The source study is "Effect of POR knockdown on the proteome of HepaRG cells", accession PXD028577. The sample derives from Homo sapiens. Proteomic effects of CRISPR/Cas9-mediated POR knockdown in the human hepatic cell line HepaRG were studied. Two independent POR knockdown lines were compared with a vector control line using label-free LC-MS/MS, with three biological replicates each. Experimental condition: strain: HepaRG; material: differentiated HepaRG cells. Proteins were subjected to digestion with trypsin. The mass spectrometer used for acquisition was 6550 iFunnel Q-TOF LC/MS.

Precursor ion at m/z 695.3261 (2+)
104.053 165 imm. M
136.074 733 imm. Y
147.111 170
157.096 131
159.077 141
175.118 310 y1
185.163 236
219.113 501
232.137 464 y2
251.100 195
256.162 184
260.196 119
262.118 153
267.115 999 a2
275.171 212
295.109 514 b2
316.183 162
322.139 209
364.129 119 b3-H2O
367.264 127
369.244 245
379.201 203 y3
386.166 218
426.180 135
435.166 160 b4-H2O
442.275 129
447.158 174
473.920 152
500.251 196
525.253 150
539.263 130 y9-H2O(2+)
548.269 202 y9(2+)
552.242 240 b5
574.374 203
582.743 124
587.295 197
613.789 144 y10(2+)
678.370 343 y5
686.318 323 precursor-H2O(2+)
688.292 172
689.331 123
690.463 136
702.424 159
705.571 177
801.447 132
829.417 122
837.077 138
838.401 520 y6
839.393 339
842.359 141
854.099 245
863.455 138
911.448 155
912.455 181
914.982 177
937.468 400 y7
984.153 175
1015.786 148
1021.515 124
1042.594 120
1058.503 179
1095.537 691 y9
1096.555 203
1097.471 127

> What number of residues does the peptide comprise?
Length: 11 residues.

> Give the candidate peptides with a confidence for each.
YMSAVC(cam)WLFGR 99%